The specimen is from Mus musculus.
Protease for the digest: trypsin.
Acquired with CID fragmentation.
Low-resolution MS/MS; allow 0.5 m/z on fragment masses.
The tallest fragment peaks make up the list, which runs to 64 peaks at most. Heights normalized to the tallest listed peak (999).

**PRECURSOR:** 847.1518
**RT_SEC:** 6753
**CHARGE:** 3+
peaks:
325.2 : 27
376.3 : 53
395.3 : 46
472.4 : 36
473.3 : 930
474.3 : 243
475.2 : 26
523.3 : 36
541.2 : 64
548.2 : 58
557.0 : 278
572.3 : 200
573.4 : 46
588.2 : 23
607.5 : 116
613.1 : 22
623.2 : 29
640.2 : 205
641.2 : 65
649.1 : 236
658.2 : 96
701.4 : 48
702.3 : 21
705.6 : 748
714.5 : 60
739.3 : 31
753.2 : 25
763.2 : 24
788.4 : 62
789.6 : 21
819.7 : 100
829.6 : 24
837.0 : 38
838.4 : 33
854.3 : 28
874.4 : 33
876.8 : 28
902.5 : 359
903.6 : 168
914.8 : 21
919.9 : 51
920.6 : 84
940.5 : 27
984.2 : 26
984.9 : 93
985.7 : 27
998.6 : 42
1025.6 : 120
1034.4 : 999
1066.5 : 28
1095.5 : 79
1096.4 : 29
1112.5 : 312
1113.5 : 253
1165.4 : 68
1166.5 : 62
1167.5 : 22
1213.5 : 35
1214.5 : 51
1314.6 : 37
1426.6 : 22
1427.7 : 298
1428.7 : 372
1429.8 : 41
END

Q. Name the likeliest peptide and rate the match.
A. (tmt)-ILDPAYPDVTLPLNSEVPK(tmt)
P(correct): 0.99

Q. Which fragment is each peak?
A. b17^2 1034.4 | y2 473.3 | b11-H2O^2 705.6 | y6 or b6 902.5 | y8 1112.5 | b11 1427.7 | y8^2 557.0 | y8 iso1 1113.5 | y2 iso1 474.3 | b10-H2O^2 649.1 | y3 572.3 | b9^2 607.5 | y13^2 or b13^2 819.7 | b10^2 658.2 | y16^2 or b16^2 984.9 | y5 788.4 | b11^2 714.5 | y1 376.3 | b15^2 919.9 | y4 701.4 | y3 iso1 573.4 | b10 1314.6 | b9 1213.5 | b5 739.3 | y4 iso1 702.3

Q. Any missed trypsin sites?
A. No missed sites.

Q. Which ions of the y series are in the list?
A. y1, y2, y3, y4, y5 and y8.

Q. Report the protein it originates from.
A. Ubiquitin conjugation factor E4 B (Ube4b, Q9ES00), residues 728 to 746 (shared; other genes: 1).